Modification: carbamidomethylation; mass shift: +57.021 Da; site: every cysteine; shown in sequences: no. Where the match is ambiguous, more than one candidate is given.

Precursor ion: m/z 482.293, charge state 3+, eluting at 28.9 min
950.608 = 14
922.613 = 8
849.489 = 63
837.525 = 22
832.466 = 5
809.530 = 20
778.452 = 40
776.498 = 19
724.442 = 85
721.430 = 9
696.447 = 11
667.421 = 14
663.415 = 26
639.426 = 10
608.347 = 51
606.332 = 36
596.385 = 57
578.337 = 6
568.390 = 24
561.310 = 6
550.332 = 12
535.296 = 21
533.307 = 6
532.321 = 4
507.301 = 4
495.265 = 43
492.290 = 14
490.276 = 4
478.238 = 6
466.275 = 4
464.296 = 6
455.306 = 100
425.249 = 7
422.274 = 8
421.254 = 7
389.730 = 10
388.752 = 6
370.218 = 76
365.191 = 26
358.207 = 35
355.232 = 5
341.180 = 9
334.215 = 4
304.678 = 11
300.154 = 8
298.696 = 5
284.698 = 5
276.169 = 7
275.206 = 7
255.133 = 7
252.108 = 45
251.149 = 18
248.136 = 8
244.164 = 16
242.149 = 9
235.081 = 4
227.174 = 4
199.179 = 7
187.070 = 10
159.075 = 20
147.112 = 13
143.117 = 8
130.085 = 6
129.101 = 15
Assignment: RVNLIAGILHNPK
Probability correct: 0.99
Theoretical neutral mass: 1443.8674 Da; Intensity explained: 70%; From protein: ABC transporter related, ATPase component (Fjoh_1096, A5FKZ0); Residues: 145-157; Observed mass: 1443.857 Da; Residues whose order the peaks leave open: R1-N3
Marked peaks:
950.608 = 14 (b9)
922.613 = 8 (a9)
849.489 = 63 (y8)
837.525 = 22 (b8)
832.466 = 5 (y8-NH3)
809.530 = 20 (a8)
778.452 = 40 (y7)
776.498 = 19 (?)
724.442 = 85 (b7)
721.430 = 9 (y6)
696.447 = 11 (a7)
667.421 = 14 (b6)
663.415 = 26 (?)
639.426 = 10 (a6)
608.347 = 51 (y5)
606.332 = 36 (?)
596.385 = 57 (b5)
578.337 = 6 (?)
568.390 = 24 (a5)
561.310 = 6 (?)
550.332 = 12 (?)
535.296 = 21 (?)
533.307 = 6 (?)
532.321 = 4 (?)
507.301 = 4 (?)
495.265 = 43 (y4)
492.290 = 14 (?)
490.276 = 4 (?)
478.238 = 6 (y4-NH3)
466.275 = 4 (b4-NH3)
464.296 = 6 (?)
455.306 = 100 (?)
425.249 = 7 (y8++)
422.274 = 8 (?)
421.254 = 7 (internal-GILH)
389.730 = 10 (y7++)
388.752 = 6 (?)
370.218 = 76 (b3)
365.191 = 26 (internal-LHN)
358.207 = 35 (y3)
355.232 = 5 (internal-LIAG)
341.180 = 9 (y3-NH3)
334.215 = 4 (b6++)
304.678 = 11 (y5++)
300.154 = 8 (?)
298.696 = 5 (b5++)
284.698 = 5 (?)
276.169 = 7 (?)
275.206 = 7 (?)
255.133 = 7 (?)
252.108 = 45 (internal-HN)
251.149 = 18 (internal-LH)
248.136 = 8 (y4++)
244.164 = 16 (y2)
242.149 = 9 (internal-IAG)
235.081 = 4 (?)
227.174 = 4 (internal-LI)
199.179 = 7 (internal-LI-CO)
187.070 = 10 (?)
159.075 = 20 (?)
147.112 = 13 (y1)
143.117 = 8 (?)
130.085 = 6 (y1-NH3)
129.101 = 15 (y1-H2O)

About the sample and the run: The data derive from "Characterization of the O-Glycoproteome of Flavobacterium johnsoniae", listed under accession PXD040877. The analysed material came from Flavobacterium johnsoniae UW101. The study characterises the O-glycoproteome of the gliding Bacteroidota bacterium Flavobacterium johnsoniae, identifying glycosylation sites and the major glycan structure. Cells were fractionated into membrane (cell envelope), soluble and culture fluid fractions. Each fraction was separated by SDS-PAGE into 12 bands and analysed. Conditions of this sample: strain: UW101; material: soluble fraction; extract: SDS-PAGE gel bands, trypsin digest. Digestion: trypsin. Spectra were acquired on Orbitrap Fusion Lumos.